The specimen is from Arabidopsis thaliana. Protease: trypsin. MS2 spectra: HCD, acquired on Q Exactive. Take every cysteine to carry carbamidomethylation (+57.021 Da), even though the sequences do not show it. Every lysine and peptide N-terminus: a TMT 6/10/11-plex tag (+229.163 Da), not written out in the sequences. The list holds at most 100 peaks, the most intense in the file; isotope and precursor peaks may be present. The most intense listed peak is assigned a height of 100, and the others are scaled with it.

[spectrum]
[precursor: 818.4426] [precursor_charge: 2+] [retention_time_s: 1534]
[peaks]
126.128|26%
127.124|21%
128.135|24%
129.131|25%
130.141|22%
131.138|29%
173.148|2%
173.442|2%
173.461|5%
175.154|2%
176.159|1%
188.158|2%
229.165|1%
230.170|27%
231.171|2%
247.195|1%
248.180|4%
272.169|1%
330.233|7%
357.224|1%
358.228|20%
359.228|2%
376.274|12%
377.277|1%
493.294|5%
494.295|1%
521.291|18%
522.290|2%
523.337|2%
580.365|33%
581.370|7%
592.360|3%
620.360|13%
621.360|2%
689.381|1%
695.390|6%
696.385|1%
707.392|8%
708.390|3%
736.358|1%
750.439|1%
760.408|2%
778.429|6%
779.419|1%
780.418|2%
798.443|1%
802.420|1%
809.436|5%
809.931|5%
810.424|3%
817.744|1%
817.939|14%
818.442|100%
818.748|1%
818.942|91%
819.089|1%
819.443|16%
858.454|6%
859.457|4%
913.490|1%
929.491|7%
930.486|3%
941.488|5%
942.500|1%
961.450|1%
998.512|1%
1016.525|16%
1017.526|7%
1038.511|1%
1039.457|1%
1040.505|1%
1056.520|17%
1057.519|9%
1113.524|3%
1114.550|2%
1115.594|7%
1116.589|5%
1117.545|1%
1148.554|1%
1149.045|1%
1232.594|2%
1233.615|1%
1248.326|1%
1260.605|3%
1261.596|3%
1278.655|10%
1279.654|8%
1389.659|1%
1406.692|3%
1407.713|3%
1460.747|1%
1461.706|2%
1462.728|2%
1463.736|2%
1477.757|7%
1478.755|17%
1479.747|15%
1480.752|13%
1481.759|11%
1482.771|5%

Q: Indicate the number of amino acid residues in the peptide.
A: Length: 10 residues.

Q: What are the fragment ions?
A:
m/z 818.44: precursor^2+
m/z 818.94: precursor^2+ M+1
m/z 580.37: y(3)
m/z 131.14: reporter ion
m/z 230.17: cleaved tag
m/z 126.13: reporter ion
m/z 129.13: reporter ion
m/z 128.14: reporter ion
m/z 130.14: reporter ion
m/z 127.12: reporter ion
m/z 358.23: b(1)
m/z 521.29: b(2)
m/z 1056.52: b(7)
m/z 1016.53: y(7)
m/z 819.44: precursor^2+ M+2
m/z 620.36: b(3)
m/z 376.27: y(1)
m/z 1278.66: y(9)
m/z 1057.52: b(7) M+1
m/z 707.39: b(4)
m/z 1279.65: y(9) M+1
m/z 929.49: y(6)
m/z 1017.53: y(7) M+1
m/z 1115.59: y(8)
m/z 330.23: a(1)
m/z 581.37: y(3) M+1
m/z 858.45: y(5)
m/z 778.43: b(5)
m/z 695.39: y(4)
m/z 809.93: precursor-NH3^2+
m/z 493.29: a(2)
m/z 941.49: b(6)
m/z 809.44: precursor-H2O^2+
m/z 1116.59: y(8) M+1
m/z 859.46: y(5) M+1
m/z 708.39: b(4) M+1
m/z 592.36: a(3)
m/z 930.49: y(6) M+1
m/z 1260.61: b(9)
m/z 621.36: b(3) M+1
m/z 523.34: y(2)
m/z 522.29: b(2) M+1
m/z 760.41: b(5)-H2O
m/z 359.23: b(1) M+1
m/z 231.17: cleaved tag M+1
m/z 913.49: a(6)
m/z 750.44: a(5)
m/z 998.51: y(7)-H2O
m/z 377.28: y(1) M+1
m/z 494.30: a(2) M+1
m/z 1038.51: b(7)-H2O
m/z 689.38: b(4)-H2O

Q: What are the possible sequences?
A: QYVSAYDGFK
Match confidence: confident, 99%

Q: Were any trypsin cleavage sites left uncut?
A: It has none.

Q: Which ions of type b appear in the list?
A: b1, b2, b3, b4, b5, b6, b7 and b9.